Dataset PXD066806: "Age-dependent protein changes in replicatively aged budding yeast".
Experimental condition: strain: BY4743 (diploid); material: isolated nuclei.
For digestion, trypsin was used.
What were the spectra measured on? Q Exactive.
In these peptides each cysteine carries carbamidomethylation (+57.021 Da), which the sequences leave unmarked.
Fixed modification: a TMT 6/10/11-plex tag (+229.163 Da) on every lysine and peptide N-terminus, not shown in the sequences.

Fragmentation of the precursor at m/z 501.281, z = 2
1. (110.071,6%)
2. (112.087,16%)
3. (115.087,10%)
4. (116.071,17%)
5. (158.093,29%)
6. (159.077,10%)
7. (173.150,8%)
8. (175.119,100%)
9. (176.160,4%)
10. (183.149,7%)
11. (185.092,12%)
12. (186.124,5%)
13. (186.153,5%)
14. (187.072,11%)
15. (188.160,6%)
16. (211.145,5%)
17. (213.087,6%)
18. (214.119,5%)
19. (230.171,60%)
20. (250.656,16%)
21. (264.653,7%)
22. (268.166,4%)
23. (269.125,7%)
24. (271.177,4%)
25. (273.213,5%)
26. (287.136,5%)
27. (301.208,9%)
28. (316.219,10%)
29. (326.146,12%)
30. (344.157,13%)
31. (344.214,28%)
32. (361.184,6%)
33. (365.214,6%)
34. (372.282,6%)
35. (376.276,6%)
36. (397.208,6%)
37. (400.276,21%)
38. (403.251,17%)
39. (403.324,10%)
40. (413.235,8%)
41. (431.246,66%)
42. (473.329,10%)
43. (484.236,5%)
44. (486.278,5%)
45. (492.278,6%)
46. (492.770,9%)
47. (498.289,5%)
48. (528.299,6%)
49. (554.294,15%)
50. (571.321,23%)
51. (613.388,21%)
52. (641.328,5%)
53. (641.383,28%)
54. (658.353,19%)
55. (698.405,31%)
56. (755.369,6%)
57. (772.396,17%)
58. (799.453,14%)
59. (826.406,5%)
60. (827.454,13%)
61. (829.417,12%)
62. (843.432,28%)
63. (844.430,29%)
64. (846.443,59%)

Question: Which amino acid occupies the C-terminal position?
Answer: Arginine, R.

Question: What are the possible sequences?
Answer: NSPLGER (firm, 99%)

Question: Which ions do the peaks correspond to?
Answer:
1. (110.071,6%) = n/a
2. (112.087,16%) = immonium R-NH3
3. (115.087,10%) = n/a
4. (116.071,17%) = n/a
5. (158.093,29%) = y1-NH3
6. (159.077,10%) = GE-CO internal
7. (173.150,8%) = n/a
8. (175.119,100%) = y1
9. (176.160,4%) = n/a
10. (183.149,7%) = PL-CO internal
11. (185.092,12%) = SP internal
12. (186.124,5%) = n/a
13. (186.153,5%) = n/a
14. (187.072,11%) = GE internal
15. (188.160,6%) = n/a
16. (211.145,5%) = PL internal
17. (213.087,6%) = n/a
18. (214.119,5%) = n/a
19. (230.171,60%) = intact tag
20. (250.656,16%) = n/a
21. (264.653,7%) = n/a
22. (268.166,4%) = PLG internal
23. (269.125,7%) = n/a
24. (271.177,4%) = n/a
25. (273.213,5%) = n/a
26. (287.136,5%) = y2-NH3
27. (301.208,9%) = n/a
28. (316.219,10%) = a1
29. (326.146,12%) = n/a
30. (344.157,13%) = y3-NH3
31. (344.214,28%) = b1
32. (361.184,6%) = y3
33. (365.214,6%) = n/a
34. (372.282,6%) = n/a
35. (376.276,6%) = n/a
36. (397.208,6%) = PLGE internal
37. (400.276,21%) = n/a
38. (403.251,17%) = a2
39. (403.324,10%) = n/a
40. (413.235,8%) = b2-H2O
41. (431.246,66%) = b2
42. (473.329,10%) = n/a
43. (484.236,5%) = n/a
44. (486.278,5%) = n/a
45. (492.278,6%) = parent-H2O^2
46. (492.770,9%) = parent-NH3^2
47. (498.289,5%) = n/a
48. (528.299,6%) = b3
49. (554.294,15%) = y5-NH3
50. (571.321,23%) = y5
51. (613.388,21%) = a4
52. (641.328,5%) = y6-NH3
53. (641.383,28%) = b4
54. (658.353,19%) = y6
55. (698.405,31%) = b5
56. (755.369,6%) = n/a
57. (772.396,17%) = n/a
58. (799.453,14%) = a6
59. (826.406,5%) = n/a
60. (827.454,13%) = b6
61. (829.417,12%) = n/a
62. (843.432,28%) = n/a
63. (844.430,29%) = n/a
64. (846.443,59%) = n/a

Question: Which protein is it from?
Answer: Mitochondrial import inner membrane translocase subunit TIM17 (TIM17, P39515), residues 40 to 46.

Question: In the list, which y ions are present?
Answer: y1, y3, y5 and y6.

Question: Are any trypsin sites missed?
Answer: Zero.